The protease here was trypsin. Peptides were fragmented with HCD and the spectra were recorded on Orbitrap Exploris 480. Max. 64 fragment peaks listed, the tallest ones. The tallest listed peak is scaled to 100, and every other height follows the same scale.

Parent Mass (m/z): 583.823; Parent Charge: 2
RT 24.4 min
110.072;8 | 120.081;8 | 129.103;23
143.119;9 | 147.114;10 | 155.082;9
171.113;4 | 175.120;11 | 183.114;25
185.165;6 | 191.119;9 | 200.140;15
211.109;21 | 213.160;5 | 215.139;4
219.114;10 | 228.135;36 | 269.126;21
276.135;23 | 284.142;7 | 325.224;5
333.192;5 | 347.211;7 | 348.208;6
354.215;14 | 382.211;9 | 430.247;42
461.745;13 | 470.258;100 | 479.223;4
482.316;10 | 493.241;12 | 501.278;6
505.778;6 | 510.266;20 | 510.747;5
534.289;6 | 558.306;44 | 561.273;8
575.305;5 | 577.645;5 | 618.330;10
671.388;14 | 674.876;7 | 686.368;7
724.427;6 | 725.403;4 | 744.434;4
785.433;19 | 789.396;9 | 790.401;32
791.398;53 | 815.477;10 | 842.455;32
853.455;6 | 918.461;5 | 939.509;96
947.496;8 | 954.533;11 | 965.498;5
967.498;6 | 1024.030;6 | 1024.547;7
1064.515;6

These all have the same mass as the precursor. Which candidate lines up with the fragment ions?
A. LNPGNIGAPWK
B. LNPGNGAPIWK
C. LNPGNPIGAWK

LNPGNIGAPWK (A). Totals of matched b and y ions: 11 for A, 9 for B and 9 for C.

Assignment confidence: 0.99
Ions assigned: y9++ at 470.258, y9 at 939.509, y5 at 558.306, y3 at 430.247, b2 at 228.135, y8 at 842.455, y1-H2O at 129.103, b2-NH3 at 211.109, int NPG at 269.126, int PGNIGA at 510.266, y7 at 785.433, a2 at 200.140, y6 at 671.388, a4 at 354.215, y9-NH3++ at 461.745, y1 at 147.114, b4 at 382.211, int PG at 155.082, int IG-CO at 143.119, int PW at 284.142, y2 at 333.192, p-NH3++ at 575.305, b5-NH3 at 479.223, int IG at 171.113